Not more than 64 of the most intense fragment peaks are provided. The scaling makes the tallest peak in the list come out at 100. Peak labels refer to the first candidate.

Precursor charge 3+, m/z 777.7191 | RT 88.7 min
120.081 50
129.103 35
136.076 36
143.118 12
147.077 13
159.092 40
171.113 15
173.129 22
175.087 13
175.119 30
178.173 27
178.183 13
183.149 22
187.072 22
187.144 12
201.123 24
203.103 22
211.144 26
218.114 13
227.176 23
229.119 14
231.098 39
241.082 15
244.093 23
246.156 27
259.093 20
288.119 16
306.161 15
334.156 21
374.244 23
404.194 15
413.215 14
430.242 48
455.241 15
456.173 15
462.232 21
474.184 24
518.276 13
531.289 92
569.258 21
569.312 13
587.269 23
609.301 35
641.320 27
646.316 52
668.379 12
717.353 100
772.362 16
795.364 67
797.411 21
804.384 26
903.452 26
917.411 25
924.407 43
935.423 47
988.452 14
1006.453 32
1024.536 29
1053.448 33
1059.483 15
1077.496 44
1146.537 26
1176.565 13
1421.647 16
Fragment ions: 717.353 y7, 531.289 y5, 646.316 y6, 430.242 y4, 935.423 y8, 1077.496 y10, 159.092 W immonium, 231.098 b2, 1006.453 y9, 175.119 y1, 1024.536 b11, 246.156 y2, 211.144 internal-IP, 917.411 y8-H2O, 201.123 internal-DI-CO, 474.184 b5, 244.093 internal-GAD, 587.269 b6, 227.176 internal-II, 203.103 a2, 187.072 internal-EG, 183.149 internal-IP-CO, 797.411 b8, 569.258 b6-H2O, 1421.647 y14, 288.119 b3, 1059.483 y10-H2O, 171.113 internal-IG, 456.173 b5-H2O, 413.215 y4-NH3, 229.119 internal-DI, 988.452 y9-H2O, 569.312 internal-PIIGGM, 1176.565 y11, 143.118 internal-IG-CO
Peptide call: TEGADIPIIGGMVAAW[Dioxidation]ADTPSAR
Estimated probability: 90%
Error: +6.1 ppm
Bond coverage: 17 of 22
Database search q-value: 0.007
Precursor neutral mass: 2330.135 Da
Order taken from the database: T1-E2, A4-D5, P7-I8, P20-S21

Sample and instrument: The protein sample was treated with trypsin for digestion. MS/MS on Orbitrap Fusion Lumos, fragmentation by HCD.